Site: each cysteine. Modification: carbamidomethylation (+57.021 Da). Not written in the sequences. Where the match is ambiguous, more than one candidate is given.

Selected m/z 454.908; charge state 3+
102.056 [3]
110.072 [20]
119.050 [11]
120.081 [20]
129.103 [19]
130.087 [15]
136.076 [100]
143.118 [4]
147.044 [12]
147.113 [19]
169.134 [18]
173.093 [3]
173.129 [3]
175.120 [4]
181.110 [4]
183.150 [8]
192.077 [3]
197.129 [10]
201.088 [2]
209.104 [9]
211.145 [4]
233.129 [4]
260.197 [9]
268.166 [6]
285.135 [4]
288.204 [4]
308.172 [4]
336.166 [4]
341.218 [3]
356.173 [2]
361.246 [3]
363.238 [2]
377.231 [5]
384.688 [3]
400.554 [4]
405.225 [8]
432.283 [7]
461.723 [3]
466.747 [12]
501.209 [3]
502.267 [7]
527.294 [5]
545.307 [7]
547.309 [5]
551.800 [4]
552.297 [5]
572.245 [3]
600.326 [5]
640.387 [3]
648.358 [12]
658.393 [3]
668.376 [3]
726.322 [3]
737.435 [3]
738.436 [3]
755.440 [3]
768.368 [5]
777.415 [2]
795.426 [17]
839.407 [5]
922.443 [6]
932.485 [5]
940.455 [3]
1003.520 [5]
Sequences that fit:
#1 YPVAHFTDATLK (prob. 0.99)
Modifications: none; Elemental formula: C64H95N15O18; Calculated mass: 1361.6980 Da; Explained intensity: 74%; Neutral mass: 1361.702 Da; Stretches of unproven order: none
Fragment assignments: 147.113 = y1, 260.197 = y2, 361.246 = y3, 432.283 = y4, 547.309 = y5, 648.358 = y6, 795.426 = y7, 932.485 = y8, 466.747 = y8++, 1003.520 = y9, 502.267 = y9++, 551.800 = y10++, 600.326 = y11++, 400.554 = y11+++, 129.103 = y1-H2O, 130.087 = y1-NH3, 777.415 = y7-H2O, 233.129 = a2, 169.134 = int PV-CO, 173.093 = int AT, 181.110 = int AH-CO, 197.129 = int PV, 209.104 = int AH, 268.166 = int PVA, 285.135 = int HF, 308.172 = int VAH, 356.173 = int AHF, 405.225 = int PVAH, 501.209 = int HFTD, 552.297 = int PVAHF, 110.072 = imm H, 120.081 = imm F, 136.076 = imm Y

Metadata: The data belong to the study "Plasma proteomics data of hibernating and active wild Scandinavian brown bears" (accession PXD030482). Species: Ursus arctos arctos. Conditions of this sample: material: blood plasma (EDTA); extract: 50K MWCO filter permeate. The protease here was trypsin. Fragmentation: HCD; instrument: Q Exactive HF.